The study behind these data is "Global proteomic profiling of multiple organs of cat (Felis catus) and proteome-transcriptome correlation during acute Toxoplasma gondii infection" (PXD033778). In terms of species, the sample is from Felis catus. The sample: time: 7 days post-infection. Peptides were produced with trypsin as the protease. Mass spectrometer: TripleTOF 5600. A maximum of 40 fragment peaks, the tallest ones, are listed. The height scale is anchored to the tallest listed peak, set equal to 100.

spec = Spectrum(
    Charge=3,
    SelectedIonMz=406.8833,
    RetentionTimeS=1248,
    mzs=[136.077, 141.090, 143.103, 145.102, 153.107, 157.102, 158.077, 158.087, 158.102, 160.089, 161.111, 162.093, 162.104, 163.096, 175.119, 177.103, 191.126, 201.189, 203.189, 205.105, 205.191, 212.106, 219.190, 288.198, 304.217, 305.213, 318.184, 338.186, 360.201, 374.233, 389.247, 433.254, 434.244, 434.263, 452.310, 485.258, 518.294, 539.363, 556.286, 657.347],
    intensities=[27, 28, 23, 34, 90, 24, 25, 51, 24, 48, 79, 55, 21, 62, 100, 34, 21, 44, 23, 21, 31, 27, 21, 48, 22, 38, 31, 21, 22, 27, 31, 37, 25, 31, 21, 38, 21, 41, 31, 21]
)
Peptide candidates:
  (+304.21)-EQTAFYR | high
Chemical formula: C48[13C]7H83N14[15N]O16
Matched intensity: 19%
Taxon: Felis catus
Precursor neutral mass: 1217.628 Da
Ion assignments:
- 175.119: y1
- 338.186: y2
- 485.258: y3
- 556.286: y4
- 657.347: y5
- 434.263: b1
- 136.077: imm. Y